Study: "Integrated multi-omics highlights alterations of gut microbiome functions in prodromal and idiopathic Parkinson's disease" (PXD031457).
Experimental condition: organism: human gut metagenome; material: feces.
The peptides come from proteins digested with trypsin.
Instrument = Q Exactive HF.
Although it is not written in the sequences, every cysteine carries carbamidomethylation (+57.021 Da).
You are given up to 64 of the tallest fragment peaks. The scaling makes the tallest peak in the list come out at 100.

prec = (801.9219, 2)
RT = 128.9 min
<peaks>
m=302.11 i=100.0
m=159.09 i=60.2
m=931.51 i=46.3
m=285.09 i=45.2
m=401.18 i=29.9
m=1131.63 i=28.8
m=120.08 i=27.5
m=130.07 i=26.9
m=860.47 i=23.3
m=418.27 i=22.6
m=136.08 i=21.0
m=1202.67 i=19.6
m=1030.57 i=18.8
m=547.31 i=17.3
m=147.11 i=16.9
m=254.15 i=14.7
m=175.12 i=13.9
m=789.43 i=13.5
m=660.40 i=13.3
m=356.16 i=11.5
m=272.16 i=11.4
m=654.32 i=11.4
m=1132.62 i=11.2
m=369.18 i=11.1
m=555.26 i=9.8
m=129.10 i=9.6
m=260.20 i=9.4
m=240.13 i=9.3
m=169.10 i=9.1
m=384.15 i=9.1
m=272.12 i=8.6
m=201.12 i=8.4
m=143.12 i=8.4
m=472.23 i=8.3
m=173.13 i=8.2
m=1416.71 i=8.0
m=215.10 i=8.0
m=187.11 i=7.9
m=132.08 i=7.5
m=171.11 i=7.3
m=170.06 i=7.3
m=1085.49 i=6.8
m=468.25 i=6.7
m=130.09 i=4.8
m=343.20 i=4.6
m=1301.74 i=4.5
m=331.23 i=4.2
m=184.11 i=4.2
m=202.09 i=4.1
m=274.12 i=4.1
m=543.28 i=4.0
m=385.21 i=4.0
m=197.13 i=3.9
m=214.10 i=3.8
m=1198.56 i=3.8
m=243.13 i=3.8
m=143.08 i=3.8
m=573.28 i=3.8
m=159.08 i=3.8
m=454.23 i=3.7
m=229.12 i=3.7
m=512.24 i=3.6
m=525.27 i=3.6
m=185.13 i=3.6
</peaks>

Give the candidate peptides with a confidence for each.
WDVATVAAEIESALK [99%]

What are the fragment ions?
* 129.10 = y1-H2O
* 130.09 = y1-NH3
* 143.08 = int AA
* 143.12 = int VA-CO
* 147.11 = y1
* 159.08 = int SA
* 159.09 = W immonium
* 171.11 = int VA
* 173.13 = int TV-CO
* 185.13 = int AL
* 187.11 = int DV-CO
* 201.12 = int TV
* 215.10 = int DV
* 243.13 = int EI
* 254.15 = int VAT-H2O
* 260.20 = y2
* 272.12 = int AAE
* 272.16 = int VAT
* 274.12 = a2
* 302.11 = b2
* 331.23 = y3
* 343.20 = int ATVA
* 385.21 = int AAEI
* 401.18 = b3
* 418.27 = y4
* 547.31 = y5
* 555.26 = b5-H2O
* 654.32 = b6-H2O
* 660.40 = y6
* 789.43 = y7
* 860.47 = y8
* 931.51 = y9
* 1030.57 = y10
* 1131.63 = y11
* 1202.67 = y12
* 1301.74 = y13

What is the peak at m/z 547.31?
mz=547.31; ion=y5; description=the last 5 residues (ESALK), charge 1+

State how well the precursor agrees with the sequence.
The m/z should be 801.9223 in theory, so the error is -0.5 ppm.